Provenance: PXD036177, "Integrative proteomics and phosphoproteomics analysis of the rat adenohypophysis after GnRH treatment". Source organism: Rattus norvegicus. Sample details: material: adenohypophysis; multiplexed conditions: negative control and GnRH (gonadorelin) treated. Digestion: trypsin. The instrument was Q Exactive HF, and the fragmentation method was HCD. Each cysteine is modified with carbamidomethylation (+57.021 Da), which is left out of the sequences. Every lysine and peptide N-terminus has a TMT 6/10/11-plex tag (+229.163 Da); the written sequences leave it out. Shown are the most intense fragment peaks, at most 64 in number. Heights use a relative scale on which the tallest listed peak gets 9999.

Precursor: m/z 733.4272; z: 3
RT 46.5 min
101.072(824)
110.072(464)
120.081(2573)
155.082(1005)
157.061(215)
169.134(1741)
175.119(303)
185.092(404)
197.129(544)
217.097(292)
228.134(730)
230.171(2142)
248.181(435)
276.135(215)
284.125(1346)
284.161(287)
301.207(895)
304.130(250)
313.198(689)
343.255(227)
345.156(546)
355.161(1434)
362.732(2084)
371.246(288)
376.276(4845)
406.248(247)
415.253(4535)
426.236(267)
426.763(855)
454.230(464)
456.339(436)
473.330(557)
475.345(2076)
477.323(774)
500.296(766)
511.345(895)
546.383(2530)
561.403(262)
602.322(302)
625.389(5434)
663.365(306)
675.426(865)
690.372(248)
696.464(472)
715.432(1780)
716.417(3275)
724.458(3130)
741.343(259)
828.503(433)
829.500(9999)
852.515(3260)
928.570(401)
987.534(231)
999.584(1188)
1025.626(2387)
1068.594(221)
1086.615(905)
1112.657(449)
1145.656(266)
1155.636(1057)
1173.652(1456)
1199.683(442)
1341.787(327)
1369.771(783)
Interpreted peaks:
829.500,y6+
625.389,b4+
376.276,y1+
415.253,y6++
852.515,b6+
724.458,b5+
120.081,imm F
546.383,y3+
1025.626,y8+
230.171,intact tag
475.345,y2+
169.134,internal PV-CO
1173.652,b9+
355.161,internal PGEA
284.125,internal PGE
999.584,b7+
1155.636,b9-H2O+
155.082,internal PG
1086.615,b8+
301.207,b1+
511.345,b3+
675.426,y4+
101.072,imm Q
1369.771,b11+
228.134,internal LN
197.129,internal PV
696.464,a5+
454.230,internal PGEAV
1112.657,y9+
1199.683,y10+
185.092,internal SP
928.570,y7+
284.161,internal SPV
1145.656,a9+
406.248,y6-H2O++
276.135,internal QF
Best candidate: APLNVQFSSPVPGEAVK, confident, 99%
Chemical formula: C95[13C]8H166N22[15N]2O28
Calculated monoisotopic mass: 2197.2512 Da
Share of listed intensity explained: 78%
Backbone bonds with an ion: 14 of 16
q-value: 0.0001
From protein: Filamin B (Flnb, A0A0G2JXT8)
Position in protein: 878-894
Observed mass: 2197.260 Da